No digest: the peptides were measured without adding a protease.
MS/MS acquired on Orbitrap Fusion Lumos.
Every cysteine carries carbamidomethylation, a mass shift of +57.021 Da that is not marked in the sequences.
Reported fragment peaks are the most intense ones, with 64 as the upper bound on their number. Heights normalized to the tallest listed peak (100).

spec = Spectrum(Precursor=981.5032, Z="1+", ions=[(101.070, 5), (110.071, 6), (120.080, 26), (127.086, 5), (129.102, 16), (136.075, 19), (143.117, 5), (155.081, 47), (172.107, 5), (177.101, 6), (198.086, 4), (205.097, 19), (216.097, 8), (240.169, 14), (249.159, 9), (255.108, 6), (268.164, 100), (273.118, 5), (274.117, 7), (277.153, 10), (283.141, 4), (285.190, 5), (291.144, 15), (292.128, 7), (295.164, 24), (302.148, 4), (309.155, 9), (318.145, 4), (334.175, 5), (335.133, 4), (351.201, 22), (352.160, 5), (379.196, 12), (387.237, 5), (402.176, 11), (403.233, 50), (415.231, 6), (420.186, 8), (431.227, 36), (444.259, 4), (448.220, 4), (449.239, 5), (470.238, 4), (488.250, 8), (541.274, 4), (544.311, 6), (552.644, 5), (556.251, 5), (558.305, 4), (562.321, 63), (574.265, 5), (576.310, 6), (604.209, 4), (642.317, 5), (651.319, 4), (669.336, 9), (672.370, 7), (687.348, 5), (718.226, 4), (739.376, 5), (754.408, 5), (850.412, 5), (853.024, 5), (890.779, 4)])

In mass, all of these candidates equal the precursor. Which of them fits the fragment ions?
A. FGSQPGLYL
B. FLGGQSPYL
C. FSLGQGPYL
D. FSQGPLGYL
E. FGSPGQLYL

Answer: A, FGSQPGLYL. Ion matches (b and y): 8 for A, 3 for B, 4 for C, 5 for D and 6 for E.

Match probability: 0.99
Annotation: 101.070 imm. Q, 120.080 imm. F, 136.075 imm. Y, 177.101 a2, 205.097 b2, 255.108 internal-GSQ-H2O, 268.164 internal-PGL, 273.118 internal-GSQ, 277.153 y2-H2O, 283.141 internal-QPG, 292.128 b3, 295.164 y2, 334.175 internal-GLY, 402.176 b4-H2O, 420.186 b4, 431.227 internal-PGLY, 556.251 b6-H2O, 562.321 y5, 574.265 b6, 669.336 b7-H2O, 687.348 b7, 850.412 b8